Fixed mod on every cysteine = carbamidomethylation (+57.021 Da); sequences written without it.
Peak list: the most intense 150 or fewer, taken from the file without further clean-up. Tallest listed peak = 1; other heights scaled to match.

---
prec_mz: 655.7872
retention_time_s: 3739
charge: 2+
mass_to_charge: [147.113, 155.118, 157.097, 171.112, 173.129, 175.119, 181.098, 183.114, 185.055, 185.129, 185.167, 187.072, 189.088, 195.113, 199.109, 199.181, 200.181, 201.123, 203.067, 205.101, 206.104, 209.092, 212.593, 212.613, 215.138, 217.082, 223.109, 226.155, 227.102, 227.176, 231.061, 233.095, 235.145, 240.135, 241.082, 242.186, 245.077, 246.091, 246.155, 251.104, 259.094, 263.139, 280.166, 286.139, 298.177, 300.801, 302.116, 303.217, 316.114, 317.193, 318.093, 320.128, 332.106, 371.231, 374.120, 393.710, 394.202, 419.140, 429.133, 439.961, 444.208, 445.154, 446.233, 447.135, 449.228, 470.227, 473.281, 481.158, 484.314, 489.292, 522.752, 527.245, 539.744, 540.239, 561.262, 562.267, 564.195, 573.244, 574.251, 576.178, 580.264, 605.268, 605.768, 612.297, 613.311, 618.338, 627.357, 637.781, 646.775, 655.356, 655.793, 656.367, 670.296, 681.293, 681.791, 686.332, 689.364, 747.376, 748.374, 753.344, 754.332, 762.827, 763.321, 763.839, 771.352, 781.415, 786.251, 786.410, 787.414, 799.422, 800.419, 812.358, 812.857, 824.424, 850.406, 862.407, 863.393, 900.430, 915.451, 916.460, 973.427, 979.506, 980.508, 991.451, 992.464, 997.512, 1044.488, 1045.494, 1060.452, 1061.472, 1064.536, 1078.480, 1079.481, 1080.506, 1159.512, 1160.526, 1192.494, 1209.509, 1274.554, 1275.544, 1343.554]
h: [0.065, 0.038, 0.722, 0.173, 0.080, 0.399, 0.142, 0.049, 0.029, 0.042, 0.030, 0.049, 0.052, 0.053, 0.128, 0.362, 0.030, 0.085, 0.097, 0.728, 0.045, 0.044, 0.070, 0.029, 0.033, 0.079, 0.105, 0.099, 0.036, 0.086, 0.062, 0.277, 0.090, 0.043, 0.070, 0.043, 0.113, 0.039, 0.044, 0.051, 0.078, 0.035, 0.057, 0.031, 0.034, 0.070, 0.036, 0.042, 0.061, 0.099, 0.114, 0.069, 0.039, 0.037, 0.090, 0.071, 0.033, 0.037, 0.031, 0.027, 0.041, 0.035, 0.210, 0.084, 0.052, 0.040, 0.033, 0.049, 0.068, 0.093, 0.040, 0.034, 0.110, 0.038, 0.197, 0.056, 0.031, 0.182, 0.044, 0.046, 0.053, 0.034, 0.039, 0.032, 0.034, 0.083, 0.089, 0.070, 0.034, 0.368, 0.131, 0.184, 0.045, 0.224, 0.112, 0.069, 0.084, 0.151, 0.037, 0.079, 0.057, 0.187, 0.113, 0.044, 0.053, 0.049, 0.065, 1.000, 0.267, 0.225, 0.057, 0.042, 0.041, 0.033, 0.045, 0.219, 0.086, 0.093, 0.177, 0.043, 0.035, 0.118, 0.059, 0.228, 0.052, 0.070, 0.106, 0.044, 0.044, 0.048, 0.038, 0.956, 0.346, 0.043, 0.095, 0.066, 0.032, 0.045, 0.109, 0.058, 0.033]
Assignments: 175.119 y1 | 303.217 y2 | 489.292 y3 | 618.338 y4 | 747.376 y5 | 862.407 y6 | 991.451 y7 | 1078.480 y8 | 539.744 y8(2+) | 1209.509 y9 | 605.268 y9(2+) | 233.095 b2 | 320.128 b3 | 564.195 b5 | 973.427 y7-H2O | 1192.494 y9-NH3 | 302.116 b3-H2O | 205.101 a2 | 646.775 parent-H2O(2+) | 655.793 parent(2+) | 374.120 internal EDE | 206.104 a2 13C | 605.768 y9(2+) 13C | 748.374 y5 13C | 1079.481 y8 13C
First choice: TMSEDEEWKR
Probability correct: 99%
Other candidates: n/a
Molecular formula: C54H83N15O21S
Error: -0.8 ppm
Matched intensity: 29%
Protein: Cytochrome P450 3A18 (Cyp3a18, Q64581)
Precursor neutral mass: 1309.560 Da

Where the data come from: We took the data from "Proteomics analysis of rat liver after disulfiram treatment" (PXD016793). Sampled organism(s): Rattus norvegicus. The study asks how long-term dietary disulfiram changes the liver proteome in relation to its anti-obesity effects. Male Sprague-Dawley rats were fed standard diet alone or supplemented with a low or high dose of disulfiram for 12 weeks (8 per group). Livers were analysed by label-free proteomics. Sample details: strain: Sprague-Dawley; material: liver; treatment: none (standard diet alone); dose: 0 mg/kg body weight; medium: standard diet; time: 12 weeks. Proteolysis was carried out with trypsin. Instrument = Q Exactive; fragmentation = HCD.